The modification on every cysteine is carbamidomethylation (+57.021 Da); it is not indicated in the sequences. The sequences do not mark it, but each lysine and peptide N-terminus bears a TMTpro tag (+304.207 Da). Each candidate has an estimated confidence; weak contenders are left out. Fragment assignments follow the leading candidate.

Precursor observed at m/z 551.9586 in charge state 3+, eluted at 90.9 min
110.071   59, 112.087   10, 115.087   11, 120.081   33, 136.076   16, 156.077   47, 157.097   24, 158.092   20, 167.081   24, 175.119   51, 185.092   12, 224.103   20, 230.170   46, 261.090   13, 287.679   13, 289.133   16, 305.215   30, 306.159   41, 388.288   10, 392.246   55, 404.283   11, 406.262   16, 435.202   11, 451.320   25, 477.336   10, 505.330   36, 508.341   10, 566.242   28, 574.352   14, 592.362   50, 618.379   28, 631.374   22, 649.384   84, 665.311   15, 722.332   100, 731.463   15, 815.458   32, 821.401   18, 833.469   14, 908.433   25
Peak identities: y(1) = 175.119, y(2) = 306.159, y(3) = 435.202, y(4) = 566.242, y(5) = 665.311, y(6) = 722.332, y(7) = 821.401, y(8) = 908.433, b(1) = 392.246, b(2) = 505.330, b(3) = 592.362, b(4) = 649.384, b(6) = 833.469, y(1)-NH3 = 158.092, y(2)-NH3 = 289.133, b(3)-H2O = 574.352, b(4)-H2O = 631.374, b(6)-H2O = 815.458, a(2) = 477.336, int. VG = 157.097, int. PS-H2O = 167.081, int. PS = 185.092, int. ME = 261.090, immonium R-NH3 = 112.087, whole tag = 305.215
Best candidate: SISGPSVGVMEMR
Confidence in the match: 99%
Also possible: none
PTMs: only the fixed ones
Formula: C63[13C]7H121N17[15N]2O22S2
Theoretical neutral mass: 1652.8551 Da
Precursor mass error: -0.7 ppm
Share of listed intensity explained: 68%
Backbone bonds with an ion: 12 of 12
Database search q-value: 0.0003
Observed mass: 1652.854 Da
Order not fixed by the main ion series: none

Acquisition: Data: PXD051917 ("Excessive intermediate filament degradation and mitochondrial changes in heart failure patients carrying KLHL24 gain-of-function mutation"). In terms of species, the sample is from Homo sapiens. The study asks how a gain-of-function mutation in the ubiquitin ligase adaptor KLHL24 causes heart failure. It compares patient-derived induced pluripotent stem cell cardiomyocytes carrying the mutation with gene-repaired isogenic controls by TMT proteomics, and patient left ventricle tissue with control tissue by label-free proteomics. Enzymatic digestion was performed using trypsin. MS2 spectra: HCD, acquired on Orbitrap Exploris 480.